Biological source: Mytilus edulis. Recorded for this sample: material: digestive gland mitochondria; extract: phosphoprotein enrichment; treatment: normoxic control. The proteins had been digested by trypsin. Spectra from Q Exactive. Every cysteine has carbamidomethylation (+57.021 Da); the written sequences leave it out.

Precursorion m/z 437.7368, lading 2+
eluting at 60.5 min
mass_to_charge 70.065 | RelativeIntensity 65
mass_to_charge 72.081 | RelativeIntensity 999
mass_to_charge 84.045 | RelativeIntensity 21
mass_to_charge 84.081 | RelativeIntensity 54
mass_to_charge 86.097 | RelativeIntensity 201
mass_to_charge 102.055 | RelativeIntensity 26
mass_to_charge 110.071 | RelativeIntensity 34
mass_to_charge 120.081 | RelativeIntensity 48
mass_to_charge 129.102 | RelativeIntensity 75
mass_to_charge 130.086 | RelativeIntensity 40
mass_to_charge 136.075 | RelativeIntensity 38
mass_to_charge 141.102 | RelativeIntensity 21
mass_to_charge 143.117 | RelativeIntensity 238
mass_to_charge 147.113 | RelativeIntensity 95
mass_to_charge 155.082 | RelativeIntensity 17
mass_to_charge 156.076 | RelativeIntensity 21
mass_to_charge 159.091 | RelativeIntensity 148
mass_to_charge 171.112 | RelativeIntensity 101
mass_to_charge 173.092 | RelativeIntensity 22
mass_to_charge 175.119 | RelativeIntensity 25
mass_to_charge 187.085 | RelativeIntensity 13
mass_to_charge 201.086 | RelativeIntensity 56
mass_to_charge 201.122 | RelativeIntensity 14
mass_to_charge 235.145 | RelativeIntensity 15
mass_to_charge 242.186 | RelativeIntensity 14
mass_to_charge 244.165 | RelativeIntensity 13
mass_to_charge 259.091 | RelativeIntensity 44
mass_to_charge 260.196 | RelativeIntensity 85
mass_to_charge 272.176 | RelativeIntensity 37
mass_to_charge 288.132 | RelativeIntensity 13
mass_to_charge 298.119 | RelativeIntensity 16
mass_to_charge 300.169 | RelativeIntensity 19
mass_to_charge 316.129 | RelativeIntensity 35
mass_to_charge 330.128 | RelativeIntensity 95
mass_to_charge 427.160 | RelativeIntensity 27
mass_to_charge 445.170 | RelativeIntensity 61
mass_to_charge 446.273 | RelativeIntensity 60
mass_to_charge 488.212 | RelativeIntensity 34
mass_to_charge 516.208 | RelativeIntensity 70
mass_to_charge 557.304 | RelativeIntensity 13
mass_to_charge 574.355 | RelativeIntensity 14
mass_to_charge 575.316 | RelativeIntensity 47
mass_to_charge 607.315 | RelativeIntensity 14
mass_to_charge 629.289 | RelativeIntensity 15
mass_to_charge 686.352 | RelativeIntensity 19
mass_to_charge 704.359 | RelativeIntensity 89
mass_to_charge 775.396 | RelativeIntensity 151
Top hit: VAEEWIK
Confidence: 0.99
Modified residues: none
Theoretical neutral mass: 873.4596 Da
Share of listed intensity explained: 88%
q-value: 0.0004
Protein: MICOS complex subunit MIC60 (MEDL_49631, A0A8S3TUH2)
Position in protein: 670-676
Protein's organism: Mytilus edulis
Precursor neutral mass: 873.459 Da
Order not fixed by the main ion series: none
Annotation:
| m/z | ion |
|---|---|
| 147.113 | y1+ +K |
| 260.196 | y2+ +I |
| 446.273 | y3+ +W |
| 575.316 | y4+ +E |
| 704.359 | y5+ +E |
| 775.396 | y6+ +A |
| 171.112 | b2+ +VA |
| 129.102 | y1-H2O+ |
| 130.086 | y1-NH3+ |
| 242.186 | y2-H2O+ |
| 557.304 | y4-H2O+ |
| 686.352 | y5-H2O+ |
| 143.117 | a2+ |
| 173.092 | int AE-CO |
| 201.086 | int AE |
| 259.091 | int EE |
| 272.176 | int WI-CO |
| 288.132 | int EW-CO |
| 298.119 | int EW-H2O |
| 300.169 | int WI |
| 316.129 | int EW |
| 330.128 | int AEE |
| 427.160 | int EEW-H2O |
| 445.170 | int EEW |
| 516.208 | int AEEW |
| 72.081 | imm(V) |
| 84.045 | imm(E-H2O) |
| 84.081 | imm(K-NH3) |
| 86.097 | imm(L/I) |
| 102.055 | imm(E) |
| 159.091 | imm(W) |